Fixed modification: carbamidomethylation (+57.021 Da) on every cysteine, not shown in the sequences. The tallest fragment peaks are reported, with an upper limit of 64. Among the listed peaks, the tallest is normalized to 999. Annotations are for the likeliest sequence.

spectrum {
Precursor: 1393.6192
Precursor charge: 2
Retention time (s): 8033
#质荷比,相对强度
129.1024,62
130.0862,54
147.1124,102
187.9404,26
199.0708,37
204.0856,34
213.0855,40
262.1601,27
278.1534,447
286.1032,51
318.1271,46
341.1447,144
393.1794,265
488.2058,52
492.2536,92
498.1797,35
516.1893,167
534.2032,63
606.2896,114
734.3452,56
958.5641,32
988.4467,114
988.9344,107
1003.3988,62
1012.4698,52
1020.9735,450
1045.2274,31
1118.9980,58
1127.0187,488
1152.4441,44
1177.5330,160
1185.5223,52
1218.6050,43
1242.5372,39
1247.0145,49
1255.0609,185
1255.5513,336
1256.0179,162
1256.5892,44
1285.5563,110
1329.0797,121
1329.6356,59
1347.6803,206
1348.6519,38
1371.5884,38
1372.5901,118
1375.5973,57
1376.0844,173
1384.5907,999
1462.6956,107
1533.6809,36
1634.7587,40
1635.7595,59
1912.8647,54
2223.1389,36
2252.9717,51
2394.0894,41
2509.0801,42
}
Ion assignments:
129.1024 y1-18
130.0862 y1-17
147.1124 y1
199.0708 b2-18
213.0855 internal PD
278.1534 y2
286.1032 b3-18
318.1271 internal SET
341.1447 internal PDQ
393.1794 y3
492.2536 y4
516.1893 b5-18
534.2032 b5
606.2896 y5
734.3452 y6
1003.3988 b9-18
1012.4698 y17-17^2+
1020.9735 y17^2+
1127.0187 y19^2+
1152.4441 b10
1177.5330 y20^2+
1218.6050 y10
1255.0609 b22^2+
1285.5563 y22^2+
1329.0797 y23^2+
1329.6356 y11-18
1347.6803 y11
1384.5907 precursor-18^2+
1462.6956 y12
1634.7587 y14
1635.7595 y14 M+1
1912.8647 y16
2394.0894 b21
2509.0801 b22
Rank 1: ESSETPDQFMTADETRNLQNVDMK
Estimated confidence: 99%
Close rivals: none found
Modifications: none
Chemical formula: C113H180N32O46S2
Calculated monoisotopic mass: 2785.2171 Da
Bond coverage: 16 of 23
Source protein: CD44 antigen (CD44, P16070)
Residues: 716-739
Taxon: Homo sapiens
Measured neutral mass: 2785.224 Da

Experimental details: Organism of origin: Homo sapiens. Proteins were cut into peptides with trypsin. The method of fragmentation was HCD.